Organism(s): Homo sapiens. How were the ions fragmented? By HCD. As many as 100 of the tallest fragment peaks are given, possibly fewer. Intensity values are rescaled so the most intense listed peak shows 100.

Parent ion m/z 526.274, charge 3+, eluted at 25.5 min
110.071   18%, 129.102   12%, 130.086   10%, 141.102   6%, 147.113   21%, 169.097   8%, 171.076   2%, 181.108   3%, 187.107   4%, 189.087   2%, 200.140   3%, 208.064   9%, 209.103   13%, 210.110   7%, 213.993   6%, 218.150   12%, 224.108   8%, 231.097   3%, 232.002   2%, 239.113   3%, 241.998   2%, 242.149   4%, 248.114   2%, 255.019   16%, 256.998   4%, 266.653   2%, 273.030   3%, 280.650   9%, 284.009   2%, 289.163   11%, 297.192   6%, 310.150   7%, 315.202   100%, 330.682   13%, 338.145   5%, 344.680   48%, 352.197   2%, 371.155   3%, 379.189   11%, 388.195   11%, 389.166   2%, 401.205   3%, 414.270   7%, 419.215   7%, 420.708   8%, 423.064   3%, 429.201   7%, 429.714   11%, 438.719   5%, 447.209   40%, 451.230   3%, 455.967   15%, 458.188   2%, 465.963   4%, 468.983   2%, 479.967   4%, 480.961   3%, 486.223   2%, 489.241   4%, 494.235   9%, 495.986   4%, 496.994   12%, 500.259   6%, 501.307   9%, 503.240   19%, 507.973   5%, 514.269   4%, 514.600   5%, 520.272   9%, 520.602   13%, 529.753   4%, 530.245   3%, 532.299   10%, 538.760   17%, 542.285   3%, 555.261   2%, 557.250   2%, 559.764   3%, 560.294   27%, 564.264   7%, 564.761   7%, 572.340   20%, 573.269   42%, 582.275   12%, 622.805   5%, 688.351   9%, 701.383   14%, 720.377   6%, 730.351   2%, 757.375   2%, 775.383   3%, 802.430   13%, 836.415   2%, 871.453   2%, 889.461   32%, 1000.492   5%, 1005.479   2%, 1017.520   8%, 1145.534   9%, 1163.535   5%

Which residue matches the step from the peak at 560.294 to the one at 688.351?
The gap equals 128.057 and corresponds to glutamine (Q), which has a residue mass of 128.059.

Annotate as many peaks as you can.
y(1) +K 147.113, y(2) +A 218.150, y(3) +P 315.202, y(4) +V 414.270, y(5) +S 501.307, y(6) +A 572.340, y(7) +E 701.383, y(8) +T 802.430, y(9) +S 889.461, y(10) +Q 1017.520, y(14) 2+ 720.377, b(2) +HA 209.103, b(3) +T 310.150, b(4) +H 447.209, b(4) 2+ 224.108, b(5) +L 560.294, b(5) 2+ 280.650, b(6) +Q 688.351, b(6) 2+ 344.680, b(7) +S 775.383, b(7) 2+ 388.195, b(8) 2+ +T 438.719, b(9) +E 1005.479, b(9) 2+ 503.240, b(10) 2+ +A 538.760, b(11) +S 1163.535, b(11) 2+ 582.275, y(1)-H2O 129.102, y(1)-NH3 130.086, y(2)-H2O 200.140, y(3)-H2O 297.192, y(5)-H2O 2+ 242.149, y(9)-H2O 871.453, y(10)-NH3 1000.492, y(10)-H2O 2+ 500.259, b(4)-H2O 429.201, b(5)-H2O 542.285, b(7)-H2O 757.375, b(7)-H2O 2+ 379.189, b(8)-H2O 2+ 429.714, b(9)-H2O 2+ 494.235, b(10)-H2O 2+ 529.753, b(10)-NH3 2+ 530.245, b(11)-H2O 1145.534, b(11)-H2O 2+ 573.269, b(12)-H2O 2+ 622.805, a(2) 181.108, a(4) 419.215, a(5) 532.299, precursor-H2O 3+ 520.272, precursor-NH3 3+ 520.602, internal PA-CO 141.102, internal PA 169.097, internal ST-H2O 171.076, internal SV 187.107, internal ST 189.087, internal TE 231.097, internal TH 239.113, internal THL 352.197, internal STEA 389.166, Imm-H 110.071

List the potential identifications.
HATHLQSTEASVPAK 99%

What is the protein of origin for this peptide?
Homeobox protein TGIF2LX (TGIF2LX, Q8IUE1), residues 131 to 145; the same sequence is also encoded elsewhere (other genes: 1).

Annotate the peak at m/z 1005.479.
Peak m/z 1005.479 -> b(9): the first 9 residues (HATHLQSTE), charge 1+.